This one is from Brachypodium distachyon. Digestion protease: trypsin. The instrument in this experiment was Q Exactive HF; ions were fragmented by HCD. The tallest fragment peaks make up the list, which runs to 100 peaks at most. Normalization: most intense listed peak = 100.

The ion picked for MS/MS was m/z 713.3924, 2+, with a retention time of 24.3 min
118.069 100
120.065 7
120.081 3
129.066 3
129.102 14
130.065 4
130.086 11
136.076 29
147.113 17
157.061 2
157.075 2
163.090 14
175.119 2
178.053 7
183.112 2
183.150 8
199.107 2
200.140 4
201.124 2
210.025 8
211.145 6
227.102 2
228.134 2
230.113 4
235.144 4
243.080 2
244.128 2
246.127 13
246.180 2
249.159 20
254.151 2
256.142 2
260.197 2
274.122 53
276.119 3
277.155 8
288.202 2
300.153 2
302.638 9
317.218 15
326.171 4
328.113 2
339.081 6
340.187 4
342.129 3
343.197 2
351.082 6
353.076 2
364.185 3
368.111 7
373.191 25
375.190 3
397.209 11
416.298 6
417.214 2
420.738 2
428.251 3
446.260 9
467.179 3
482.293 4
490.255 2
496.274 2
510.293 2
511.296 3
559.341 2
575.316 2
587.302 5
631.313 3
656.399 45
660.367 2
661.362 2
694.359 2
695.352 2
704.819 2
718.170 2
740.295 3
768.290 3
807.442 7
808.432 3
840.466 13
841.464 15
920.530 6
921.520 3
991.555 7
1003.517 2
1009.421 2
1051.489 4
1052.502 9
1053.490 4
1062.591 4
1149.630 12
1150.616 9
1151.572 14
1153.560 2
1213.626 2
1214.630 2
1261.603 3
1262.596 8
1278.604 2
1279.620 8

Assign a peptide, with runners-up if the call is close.
YLSAALFEDLRK (98%)

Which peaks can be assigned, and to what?
120.081: Imm-F; 129.102: y1-H2O; 130.086: y1-NH3; 136.076: Imm-Y; 147.113: y1; 249.159: a2; 277.155: b2; 364.185: b3; 416.298: y3; 417.214: b4-H2O; 496.274: y8++; 575.316: y10++; 660.367: y5; 807.442: y6; 920.530: y7; 991.555: y8; 1062.591: y9; 1149.630: y10

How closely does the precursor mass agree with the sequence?
Computed m/z 713.3905, giving +2.7 ppm error.

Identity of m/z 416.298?
The peak at m/z 416.298 is y3: the last 3 residues (LRK), charge 1+.

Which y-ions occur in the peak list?
y1, y3, y5, y6, y7, y8, y9 and y10.

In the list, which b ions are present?
b2 and b3.